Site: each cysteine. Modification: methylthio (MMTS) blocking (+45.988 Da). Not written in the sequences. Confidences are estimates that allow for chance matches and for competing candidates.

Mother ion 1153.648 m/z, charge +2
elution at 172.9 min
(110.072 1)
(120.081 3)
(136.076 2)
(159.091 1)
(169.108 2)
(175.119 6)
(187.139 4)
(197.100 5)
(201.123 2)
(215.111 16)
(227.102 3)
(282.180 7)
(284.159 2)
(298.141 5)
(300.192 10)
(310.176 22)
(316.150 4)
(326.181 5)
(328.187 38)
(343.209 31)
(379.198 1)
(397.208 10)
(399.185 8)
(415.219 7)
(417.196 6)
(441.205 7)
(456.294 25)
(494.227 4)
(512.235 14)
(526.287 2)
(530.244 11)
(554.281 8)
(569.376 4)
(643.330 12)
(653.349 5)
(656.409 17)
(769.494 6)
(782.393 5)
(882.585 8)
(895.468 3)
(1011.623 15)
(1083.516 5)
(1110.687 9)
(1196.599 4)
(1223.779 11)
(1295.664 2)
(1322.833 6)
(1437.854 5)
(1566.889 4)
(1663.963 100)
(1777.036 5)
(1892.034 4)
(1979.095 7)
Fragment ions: 175.119: y1 +R; 343.209: y3 +PA; 456.294: y4 +L; 569.376: y5 +L; 656.409: y6 +S; 769.494: y7 +L; 882.585: y8 +L; 1011.623: y9 +E; 1110.687: y10 +V; 1223.779: y11 +L; 1322.833: y12 +V; 1437.854: y13 +D; 1566.889: y14 +E; 1663.963: y15 +P; 1777.036: y16 +L; 1979.095: y18 +SD; 328.187: b3 +(ac)-ATI; 415.219: b4 +S; 530.244: b5 +D; 643.330: b6 +L; 1083.516: b10; 1196.599: b11 +L; 1295.664: b12 +V; 326.181: y3-NH3; 310.176: b3-H2O; 397.208: b4-H2O; 512.235: b5-H2O; 300.192: a3; 201.123: internal IS; 227.102: internal PE; 282.180: internal LPA; 298.141: internal ISD-H2O; 316.150: internal ISD; 417.196: internal TISD; 554.281: internal PEDVL; 653.349: internal PEDVLV
ID: (ac)-ATISDLPEDVLVELLSLLPAR
Est. probability: 0.99
Mods: acetylation on the N-terminus
Elemental formula: C104H176N24O34
Share of listed intensity explained: 86%
Cleavages seen: 17 of 20
Observed mass: 2305.281 Da
Residues whose order the peaks leave open: A1-I3, P19-A20

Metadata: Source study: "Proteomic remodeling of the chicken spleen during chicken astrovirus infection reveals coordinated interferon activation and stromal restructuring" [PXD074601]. The sample under study is from Gallus gallus. The study asks how chicken astrovirus infection, linked to white chick syndrome, changes the spleen proteome. Twenty-one-day-old specific-pathogen-free White Leghorn chickens were orally infected with the virus or given PBS, and spleens taken 4 days later were compared by label-free quantitative proteomics and integrated with earlier RNA-seq data. Conditions of this sample: strain: specific-pathogen-free White Leghorn; material: spleen; time: 4 days post-infection. enzyme=trypsin. Instrument used: Q Exactive.